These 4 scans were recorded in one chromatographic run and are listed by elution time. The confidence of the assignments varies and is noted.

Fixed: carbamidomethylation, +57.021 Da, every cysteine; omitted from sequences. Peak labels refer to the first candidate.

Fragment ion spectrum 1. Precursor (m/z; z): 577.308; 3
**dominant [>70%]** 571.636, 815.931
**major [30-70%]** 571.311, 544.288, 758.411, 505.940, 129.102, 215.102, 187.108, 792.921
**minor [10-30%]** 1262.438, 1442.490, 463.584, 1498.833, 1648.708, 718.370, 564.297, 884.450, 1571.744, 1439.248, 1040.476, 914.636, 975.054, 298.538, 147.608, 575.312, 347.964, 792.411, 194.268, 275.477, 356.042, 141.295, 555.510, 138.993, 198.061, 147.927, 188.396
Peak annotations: 718.37 (y6), 758.41 (y13++), 815.93 (y14++), 544.29 (y14+++), 215.10 (b2), 884.45 (b8), 564.30 (b10++), 792.41 (b14++), 129.10 (y1-H2O), 187.11 (a2), 571.31 (precursor-H2O+++), 571.64 (precursor-NH3+++)
Putative peptide: VDNDKQALKDEAQKK - 0.90

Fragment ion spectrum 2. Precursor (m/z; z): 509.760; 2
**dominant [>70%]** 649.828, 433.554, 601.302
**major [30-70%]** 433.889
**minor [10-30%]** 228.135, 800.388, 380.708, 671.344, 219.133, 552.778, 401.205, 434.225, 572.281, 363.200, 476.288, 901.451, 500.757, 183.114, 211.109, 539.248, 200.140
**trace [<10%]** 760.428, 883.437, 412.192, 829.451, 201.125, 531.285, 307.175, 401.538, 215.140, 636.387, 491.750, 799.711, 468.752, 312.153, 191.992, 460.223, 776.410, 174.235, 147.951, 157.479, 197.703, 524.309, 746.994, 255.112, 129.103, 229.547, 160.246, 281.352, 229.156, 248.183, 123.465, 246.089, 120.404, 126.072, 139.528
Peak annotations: no ion series assigned
Putative peptide: no reliable match

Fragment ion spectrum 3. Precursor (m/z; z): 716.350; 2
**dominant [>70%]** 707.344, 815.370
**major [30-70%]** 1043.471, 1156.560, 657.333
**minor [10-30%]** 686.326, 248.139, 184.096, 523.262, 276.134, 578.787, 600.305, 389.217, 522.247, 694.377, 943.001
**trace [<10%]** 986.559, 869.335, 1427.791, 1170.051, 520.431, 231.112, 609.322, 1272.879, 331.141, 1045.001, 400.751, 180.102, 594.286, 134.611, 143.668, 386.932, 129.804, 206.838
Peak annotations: no ion series assigned
Putative peptide: unidentified

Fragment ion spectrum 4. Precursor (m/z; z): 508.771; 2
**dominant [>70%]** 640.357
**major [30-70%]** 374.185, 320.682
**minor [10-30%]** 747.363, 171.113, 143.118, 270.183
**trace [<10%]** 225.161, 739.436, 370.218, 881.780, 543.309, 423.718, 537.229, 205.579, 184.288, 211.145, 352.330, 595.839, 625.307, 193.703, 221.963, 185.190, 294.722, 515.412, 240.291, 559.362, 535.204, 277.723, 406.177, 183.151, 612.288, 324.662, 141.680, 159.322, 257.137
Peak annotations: no ion series assigned
Putative peptide: unknown

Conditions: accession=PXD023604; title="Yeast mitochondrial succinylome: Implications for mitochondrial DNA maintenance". Sample: Saccharomyces cerevisiae. Sample conditions: material: mitochondria (mitoplasts); genotype: wild type; extract: anti-succinyllysine enrichment. Cleavage enzyme: trypsin. Instrument: LTQ Orbitrap Elite, HCD.